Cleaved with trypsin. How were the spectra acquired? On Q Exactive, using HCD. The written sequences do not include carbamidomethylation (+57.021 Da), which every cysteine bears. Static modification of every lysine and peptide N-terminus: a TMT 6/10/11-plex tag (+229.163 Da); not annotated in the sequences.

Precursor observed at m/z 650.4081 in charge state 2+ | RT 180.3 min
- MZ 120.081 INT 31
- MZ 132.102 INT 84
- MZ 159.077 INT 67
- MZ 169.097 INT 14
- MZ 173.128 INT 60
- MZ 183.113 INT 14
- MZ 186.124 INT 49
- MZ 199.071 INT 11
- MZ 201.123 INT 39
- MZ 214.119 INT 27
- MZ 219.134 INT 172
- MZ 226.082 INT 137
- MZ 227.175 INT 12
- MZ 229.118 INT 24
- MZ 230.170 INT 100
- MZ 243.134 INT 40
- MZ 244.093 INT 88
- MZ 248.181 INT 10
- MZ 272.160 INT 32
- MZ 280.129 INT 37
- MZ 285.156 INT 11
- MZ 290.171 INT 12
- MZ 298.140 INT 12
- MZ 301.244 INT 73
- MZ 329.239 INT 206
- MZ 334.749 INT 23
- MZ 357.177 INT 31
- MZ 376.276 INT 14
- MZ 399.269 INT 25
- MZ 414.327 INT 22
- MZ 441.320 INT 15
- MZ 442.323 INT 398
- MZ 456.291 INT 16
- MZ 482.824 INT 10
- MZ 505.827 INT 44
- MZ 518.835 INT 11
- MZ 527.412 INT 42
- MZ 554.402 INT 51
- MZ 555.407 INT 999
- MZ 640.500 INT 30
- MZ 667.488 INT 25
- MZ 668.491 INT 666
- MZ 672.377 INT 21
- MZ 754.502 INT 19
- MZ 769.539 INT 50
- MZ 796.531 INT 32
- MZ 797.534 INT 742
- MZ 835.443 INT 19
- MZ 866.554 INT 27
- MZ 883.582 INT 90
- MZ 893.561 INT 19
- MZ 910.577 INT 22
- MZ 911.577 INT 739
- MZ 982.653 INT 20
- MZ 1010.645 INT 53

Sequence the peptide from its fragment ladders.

The 2+ precursor at m/z 650.4081 corresponds to a neutral mass of 1298.802 Da.

y ladder (C-terminus first), start = water + proton (19.018):
y1 132.102: +113.084 = L/I
y2 219.134: +87.032 = S
y3 290.171: +71.037 = A
Gap between the last y ion and the whole peptide (MH+): 1009.64 = a gap, left open

The b series is read from the N-terminus and starts from a proton (1.007):
b1 329.239: +328.232 = V with the terminal +229.16
b2 442.323: +113.084 = L/I
b3 555.407: +113.084 = L/I
b4 668.491: +113.084 = L/I
b5 797.534: +129.043 = E
b6 911.577: +114.043 = N
b7 1010.645: +99.068 = V
MH+ minus water minus the last b ion: 271.15 = a gap, left open

The match is the peptide VLLIENVASL. Its calculated mass is 1298.801 Da. Caveat: nothing in these steps tells L from I.

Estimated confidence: confident, 99%
Labelled peaks: y1 = 132.102, y2 = 219.134, y3 = 290.171, b1 = 329.239, b2 = 442.323, b3 = 555.407, b4 = 668.491, b5 = 797.534, b6 = 911.577, b7 = 1010.645, y2-18 = 201.123, y3-18 = 272.160, b6-18 = 893.561, a1 = 301.244, a2 = 414.327, a3 = 527.412, a4 = 640.500, a5 = 769.539, a6 = 883.582, a7 = 982.653, int AS = 159.077, int NV-28 = 186.124, int NV = 214.119, int EN-18 = 226.082, int LL = 227.175, int IE = 243.134, int EN = 244.093, int NVA = 285.156, int IEN = 357.177, whole tag = 230.170